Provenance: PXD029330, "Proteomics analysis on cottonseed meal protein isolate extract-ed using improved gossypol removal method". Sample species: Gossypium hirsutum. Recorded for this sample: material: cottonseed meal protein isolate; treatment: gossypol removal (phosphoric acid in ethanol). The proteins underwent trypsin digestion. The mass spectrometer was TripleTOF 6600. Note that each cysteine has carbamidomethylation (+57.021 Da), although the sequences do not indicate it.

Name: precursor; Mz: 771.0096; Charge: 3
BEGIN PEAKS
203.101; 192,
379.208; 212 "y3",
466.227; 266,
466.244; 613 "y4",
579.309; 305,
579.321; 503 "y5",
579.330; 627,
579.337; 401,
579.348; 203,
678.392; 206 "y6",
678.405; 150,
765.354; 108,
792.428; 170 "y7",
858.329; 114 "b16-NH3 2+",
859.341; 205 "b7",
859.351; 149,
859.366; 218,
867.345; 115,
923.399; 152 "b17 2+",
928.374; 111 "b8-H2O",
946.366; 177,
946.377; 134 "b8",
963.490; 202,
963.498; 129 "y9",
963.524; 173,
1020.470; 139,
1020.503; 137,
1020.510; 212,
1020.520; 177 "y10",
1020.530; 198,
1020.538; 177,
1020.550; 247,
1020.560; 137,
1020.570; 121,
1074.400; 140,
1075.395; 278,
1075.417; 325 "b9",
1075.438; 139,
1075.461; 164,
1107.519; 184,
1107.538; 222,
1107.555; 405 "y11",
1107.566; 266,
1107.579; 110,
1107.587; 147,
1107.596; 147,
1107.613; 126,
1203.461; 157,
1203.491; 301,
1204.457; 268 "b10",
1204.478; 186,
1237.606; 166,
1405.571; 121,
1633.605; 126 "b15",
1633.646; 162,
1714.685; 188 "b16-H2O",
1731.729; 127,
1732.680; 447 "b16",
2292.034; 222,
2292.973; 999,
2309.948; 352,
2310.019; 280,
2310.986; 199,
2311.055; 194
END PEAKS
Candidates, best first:
1. GEREEEESQ(deam)ESGGNNVLSGFR (95%)
Modified residues: deamidation on Q9; Formula: C92H143N29O41; Calculated monoisotopic mass: 2309.9996 Da; Mass error: +3.2 ppm; Bonds covered: 11 of 20; Stretches of unproven order: G1-E7, G13-N14, G19-R21